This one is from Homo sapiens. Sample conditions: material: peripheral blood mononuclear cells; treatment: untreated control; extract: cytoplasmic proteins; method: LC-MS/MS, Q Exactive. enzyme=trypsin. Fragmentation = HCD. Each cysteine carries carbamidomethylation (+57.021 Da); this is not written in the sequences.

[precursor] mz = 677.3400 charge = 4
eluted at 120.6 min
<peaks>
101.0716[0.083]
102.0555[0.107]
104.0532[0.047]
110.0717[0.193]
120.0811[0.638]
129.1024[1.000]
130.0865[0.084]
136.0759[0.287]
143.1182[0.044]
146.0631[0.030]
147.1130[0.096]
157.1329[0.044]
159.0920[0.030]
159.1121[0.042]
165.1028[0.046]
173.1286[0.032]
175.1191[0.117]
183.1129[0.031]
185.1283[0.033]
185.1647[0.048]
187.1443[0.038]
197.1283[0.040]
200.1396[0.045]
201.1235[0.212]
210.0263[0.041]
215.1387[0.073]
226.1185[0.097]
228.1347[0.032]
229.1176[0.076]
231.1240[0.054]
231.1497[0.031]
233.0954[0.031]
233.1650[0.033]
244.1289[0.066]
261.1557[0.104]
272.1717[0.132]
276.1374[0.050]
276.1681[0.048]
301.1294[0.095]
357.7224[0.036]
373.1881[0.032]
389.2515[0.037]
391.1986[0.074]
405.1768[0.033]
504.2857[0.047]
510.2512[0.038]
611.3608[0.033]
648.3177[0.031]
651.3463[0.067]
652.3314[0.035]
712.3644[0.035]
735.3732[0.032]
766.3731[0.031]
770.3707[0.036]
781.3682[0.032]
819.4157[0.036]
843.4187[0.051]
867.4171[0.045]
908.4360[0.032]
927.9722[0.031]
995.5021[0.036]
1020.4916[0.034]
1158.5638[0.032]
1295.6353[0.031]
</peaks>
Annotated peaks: 101.0716 [Imm-Q], 102.0555 [Imm-E], 110.0717 [Imm-H], 120.0811 [Imm-F], 129.1024 [y1-18], 130.0865 [y1-17], 136.0759 [Imm-Y], 147.1130 [y1], 244.1289 [y2-17], 261.1557 [y2], 276.1681 [b2], 373.1881 [b3-18], 389.2515 [y3], 391.1986 [b3], 405.1768 [int FQE], 504.2857 [b4], 648.3177 [y10(2+)], 651.3463 [b5], 712.3644 [y11(2+)], 766.3731 [y6], 843.4187 [y13(2+)], 867.4171 [y7], 908.4360 [b7], 995.5021 [y8], 1158.5638 [y9], 1295.6353 [y10]
Proposed sequence: FKDIFQEIFDKHYKTDFDKNK
Confidence: 90%
Formula: C127H184N30O36; Calculated monoisotopic mass: 2705.3490 Da; Error: -6.7 ppm; Bond coverage: 15 of 20; Protein match: Isocitrate dehydrogenase [NADP], mitochondrial (IDH2, P48735); Location: 262-282; Taxon: Homo sapiens; Neutral mass: 2705.331 Da